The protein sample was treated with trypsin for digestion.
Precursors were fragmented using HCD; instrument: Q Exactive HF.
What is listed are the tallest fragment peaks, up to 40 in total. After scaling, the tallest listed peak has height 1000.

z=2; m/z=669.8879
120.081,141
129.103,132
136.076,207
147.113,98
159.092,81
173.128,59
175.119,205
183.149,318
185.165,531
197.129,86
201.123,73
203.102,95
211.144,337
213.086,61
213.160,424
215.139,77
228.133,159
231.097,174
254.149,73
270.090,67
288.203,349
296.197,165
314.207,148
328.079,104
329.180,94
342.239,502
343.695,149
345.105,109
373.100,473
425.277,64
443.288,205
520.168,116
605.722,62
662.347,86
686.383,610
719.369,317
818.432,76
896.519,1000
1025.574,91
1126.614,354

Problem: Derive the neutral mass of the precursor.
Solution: 1337.761 Da, found by subtracting 1.00728 from the m/z and multiplying the difference by 2.

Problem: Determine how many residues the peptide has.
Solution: Peptide length = 12 residues.

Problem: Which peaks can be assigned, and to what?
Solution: y(1) (175.119); y(2) (288.203); y(6) (686.383); y(6)^2 (343.695); y(8) (896.519); y(10) (1126.614); b(2) (213.160); b(3) (314.207); b(3)-H2O (296.197); a(2) (185.165); PI-CO internal (183.149); PV internal (197.129); TE-CO internal (203.102); PI internal (211.144); TE-H2O internal (213.086); IT internal (215.139); TE internal (231.097)

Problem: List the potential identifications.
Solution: VITEPIPVSDLR
Est. probability: 99%

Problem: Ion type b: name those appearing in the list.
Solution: b2 and b3.